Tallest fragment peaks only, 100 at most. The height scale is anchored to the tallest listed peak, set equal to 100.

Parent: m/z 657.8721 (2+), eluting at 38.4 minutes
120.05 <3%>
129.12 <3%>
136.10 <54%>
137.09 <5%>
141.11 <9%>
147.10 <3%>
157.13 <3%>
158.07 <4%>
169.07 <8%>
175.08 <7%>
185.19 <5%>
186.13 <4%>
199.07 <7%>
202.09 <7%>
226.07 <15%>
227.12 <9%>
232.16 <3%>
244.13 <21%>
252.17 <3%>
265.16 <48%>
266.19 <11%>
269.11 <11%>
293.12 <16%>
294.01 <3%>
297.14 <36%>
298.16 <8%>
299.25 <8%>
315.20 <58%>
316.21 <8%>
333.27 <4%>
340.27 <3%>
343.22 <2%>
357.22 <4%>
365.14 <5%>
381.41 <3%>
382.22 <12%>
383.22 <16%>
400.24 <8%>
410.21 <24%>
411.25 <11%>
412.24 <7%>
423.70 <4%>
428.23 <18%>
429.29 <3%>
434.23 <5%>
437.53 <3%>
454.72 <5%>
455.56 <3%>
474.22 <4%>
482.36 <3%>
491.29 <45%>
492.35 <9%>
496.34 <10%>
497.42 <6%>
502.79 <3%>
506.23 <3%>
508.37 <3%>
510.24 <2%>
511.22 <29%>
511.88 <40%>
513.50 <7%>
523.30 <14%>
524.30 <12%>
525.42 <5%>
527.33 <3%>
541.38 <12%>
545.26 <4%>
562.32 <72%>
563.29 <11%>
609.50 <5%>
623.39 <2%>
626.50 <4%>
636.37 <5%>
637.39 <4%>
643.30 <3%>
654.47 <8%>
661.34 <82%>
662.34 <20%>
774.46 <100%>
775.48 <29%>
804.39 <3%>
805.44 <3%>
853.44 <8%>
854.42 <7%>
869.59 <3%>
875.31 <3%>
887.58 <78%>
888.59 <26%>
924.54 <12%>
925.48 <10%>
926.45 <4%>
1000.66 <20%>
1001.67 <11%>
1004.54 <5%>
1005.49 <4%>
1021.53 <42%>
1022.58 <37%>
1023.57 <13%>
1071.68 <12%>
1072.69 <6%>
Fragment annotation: 157.13 is y1-H2O, 175.08 is y1, 226.07 is b2-H2O, 232.16 is y2, 244.13 is b2, 297.14 is b3-H2O, 315.20 is b3, 333.27 is y3, 400.24 is a4, 410.21 is b4-H2O, 428.23 is b4, 429.29 is b4 iso1, 434.23 is y4, 474.22 is y5-NH3, 491.29 is y5, 492.35 is y5 iso1, 523.30 is b5-H2O, 541.38 is b5, 545.26 is y6-NH3, 562.32 is y6, 563.29 is y6 iso1, 636.37 is b6-H2O, 643.30 is y7-H2O, 654.47 is b6, 661.34 is y7, 662.34 is y7 iso1, 774.46 is y8, 775.48 is y8 iso1, 869.59 is y9-H2O, 887.58 is y9, 888.59 is y9 iso1, 1000.66 is y10, 1001.67 is y10 iso1, 1071.68 is y11, 1072.69 is y11 iso1
Interpretation: ENALLLVAGTTGR (99%)
Modified residues: none
Calculated monoisotopic mass: 1313.7303 Da
Explained intensity: 56%
Bond coverage: 11 of 12
Protein: ATP synthase gamma chain (atpG, B8I578)
Precursor neutral mass: 1313.730 Da

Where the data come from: Conditions of this sample: organism: Ruminiclostridium cellulolyticum + Desulfovibrio vulgaris + Methanospirillum hungatei + Methanosaeta concilii; strain: H10 + Hildenborough + JF-1 + GP6; material: cells (quad-culture cell pellet); medium: modified VM medium with 10 g/L cellulose. enzyme=trypsin. Data were collected with HCD fragmentation on LTQ Orbitrap Elite. The fragment scans are low resolution (about ±0.5 m/z).